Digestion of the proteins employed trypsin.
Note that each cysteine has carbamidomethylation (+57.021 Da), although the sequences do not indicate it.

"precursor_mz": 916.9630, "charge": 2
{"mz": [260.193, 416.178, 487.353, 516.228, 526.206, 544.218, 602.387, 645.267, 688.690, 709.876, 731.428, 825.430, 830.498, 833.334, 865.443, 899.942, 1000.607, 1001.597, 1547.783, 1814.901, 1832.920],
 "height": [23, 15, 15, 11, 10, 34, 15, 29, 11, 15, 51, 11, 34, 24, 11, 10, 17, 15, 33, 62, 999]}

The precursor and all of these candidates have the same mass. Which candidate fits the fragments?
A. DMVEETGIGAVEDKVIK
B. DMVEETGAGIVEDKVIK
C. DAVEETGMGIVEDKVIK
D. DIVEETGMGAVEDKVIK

C, sequence DAVEETGMGIVEDKVIK. Ion matches (b and y): 5 for A, 7 for B, 11 for C and 5 for D.

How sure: 99%
Fragment assignments:
- y2 +IK, 260.193
- y4 +KV, 487.353
- y5 +D, 602.387
- y6 +E, 731.428
- y7 +V, 830.498
- y9 +GI, 1000.607
- y13²⁺, 709.876
- y14 +E, 1547.783
- b5, 544.218
- b6 +T, 645.267
- b8 +GM, 833.334
- b5-H2O, 526.206
- a5, 516.228
- prec, 1832.920